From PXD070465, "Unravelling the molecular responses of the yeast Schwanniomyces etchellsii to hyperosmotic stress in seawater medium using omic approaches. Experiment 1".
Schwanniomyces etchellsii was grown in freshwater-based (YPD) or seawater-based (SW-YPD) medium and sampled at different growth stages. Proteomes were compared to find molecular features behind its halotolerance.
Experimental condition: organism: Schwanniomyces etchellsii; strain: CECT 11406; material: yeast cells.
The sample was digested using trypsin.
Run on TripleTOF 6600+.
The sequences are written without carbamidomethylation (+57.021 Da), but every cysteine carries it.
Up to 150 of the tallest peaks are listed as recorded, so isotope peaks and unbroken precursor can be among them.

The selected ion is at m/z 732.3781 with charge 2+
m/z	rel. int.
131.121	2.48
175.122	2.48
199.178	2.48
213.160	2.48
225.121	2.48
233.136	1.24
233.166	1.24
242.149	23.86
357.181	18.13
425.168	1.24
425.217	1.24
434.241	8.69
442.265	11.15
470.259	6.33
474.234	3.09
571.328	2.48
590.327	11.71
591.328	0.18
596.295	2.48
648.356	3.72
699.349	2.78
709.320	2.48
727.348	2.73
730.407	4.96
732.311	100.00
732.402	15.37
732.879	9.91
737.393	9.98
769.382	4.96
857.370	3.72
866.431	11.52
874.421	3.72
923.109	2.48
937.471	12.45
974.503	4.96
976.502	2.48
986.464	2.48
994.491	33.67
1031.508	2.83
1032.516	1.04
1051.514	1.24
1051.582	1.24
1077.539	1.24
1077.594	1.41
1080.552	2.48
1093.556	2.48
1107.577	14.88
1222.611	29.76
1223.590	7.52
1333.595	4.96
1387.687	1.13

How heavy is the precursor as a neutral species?
That works out to 1462.742 Da: (m/z − 1.00728) × 2.

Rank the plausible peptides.
LQDIGAEFGVTTGR - 99%

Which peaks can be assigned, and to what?
y1 175.12; y4 434.24; y6 590.33; y7 737.39; y8 866.43; y9 937.47; y10 994.49; y11 1107.58; y12 1222.61; b2 242.15; b3 357.18; b4 470.26; b7 727.35; b8 874.42; y10-H2O 976.50; b2-NH3 225.12; a4 442.27; y6 isotope 591.33

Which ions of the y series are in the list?
y1, y4, y6, y7, y8, y9, y10, y11 and y12.

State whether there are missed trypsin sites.
No missed sites.

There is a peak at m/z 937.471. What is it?
m/z 937.471 is due to y9, that is, the last 9 residues (AEFGVTTGR), charge 1+.